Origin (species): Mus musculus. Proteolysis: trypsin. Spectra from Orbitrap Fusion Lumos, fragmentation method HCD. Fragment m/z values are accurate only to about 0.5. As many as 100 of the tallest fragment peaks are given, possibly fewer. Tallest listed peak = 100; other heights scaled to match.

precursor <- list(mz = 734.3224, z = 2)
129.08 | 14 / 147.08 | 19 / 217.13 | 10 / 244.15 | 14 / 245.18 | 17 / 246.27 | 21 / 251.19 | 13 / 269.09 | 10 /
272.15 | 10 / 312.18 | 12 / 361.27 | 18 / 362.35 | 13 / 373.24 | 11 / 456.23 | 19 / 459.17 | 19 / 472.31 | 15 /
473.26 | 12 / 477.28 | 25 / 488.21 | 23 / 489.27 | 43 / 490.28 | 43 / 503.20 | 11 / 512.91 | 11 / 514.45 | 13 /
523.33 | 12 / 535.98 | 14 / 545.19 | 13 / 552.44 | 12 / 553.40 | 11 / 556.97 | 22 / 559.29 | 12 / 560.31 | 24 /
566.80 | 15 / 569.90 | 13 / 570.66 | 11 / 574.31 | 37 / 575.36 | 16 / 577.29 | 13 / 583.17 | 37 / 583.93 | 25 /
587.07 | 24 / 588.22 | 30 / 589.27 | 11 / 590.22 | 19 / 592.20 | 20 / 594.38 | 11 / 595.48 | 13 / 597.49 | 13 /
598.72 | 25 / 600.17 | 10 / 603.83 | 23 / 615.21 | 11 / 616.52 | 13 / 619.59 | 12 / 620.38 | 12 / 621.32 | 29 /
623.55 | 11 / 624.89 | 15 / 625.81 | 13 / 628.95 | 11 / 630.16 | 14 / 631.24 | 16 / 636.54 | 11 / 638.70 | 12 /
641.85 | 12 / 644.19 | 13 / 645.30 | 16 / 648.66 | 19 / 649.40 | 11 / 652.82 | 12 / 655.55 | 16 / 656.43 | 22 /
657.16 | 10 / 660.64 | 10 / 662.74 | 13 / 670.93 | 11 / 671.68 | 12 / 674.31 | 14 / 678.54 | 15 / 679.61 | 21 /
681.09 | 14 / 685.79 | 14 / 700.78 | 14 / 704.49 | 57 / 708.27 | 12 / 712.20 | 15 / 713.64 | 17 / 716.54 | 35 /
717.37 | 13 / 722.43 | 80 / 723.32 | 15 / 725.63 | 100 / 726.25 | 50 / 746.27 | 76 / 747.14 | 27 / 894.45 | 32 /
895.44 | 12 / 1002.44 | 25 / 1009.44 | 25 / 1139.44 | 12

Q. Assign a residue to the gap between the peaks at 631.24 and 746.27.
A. Gap of 115.03 observed, consistent with residue mass 115.03 for aspartate (D).

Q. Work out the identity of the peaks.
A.
y2 272.15
y5 523.33
y6 594.38
y7 722.43
y9 894.45
y10 1009.44
y11++ 583.17
b3 459.17
b4 574.31
b5 631.24
b6 746.27
b9 1002.44
b10 1139.44
y3-NH3 312.18
y6-NH3 577.29
parent-H2O++ 725.63
parent-NH3++ 726.25
b4 isotope 575.36
y7 isotope 723.32
b6 isotope 747.14
y9 isotope 895.44

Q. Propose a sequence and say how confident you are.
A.
- [Acetyl]-MERDGDQAGHGPR [0.99]

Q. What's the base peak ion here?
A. At m/z 725.63: parent-H2O++, corresponding to the whole peptide after loss of water.

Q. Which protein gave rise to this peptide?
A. Ectonucleotide pyrophosphatase/phosphodiesterase family member 1 (Enpp1, P06802), residues 1 to 13.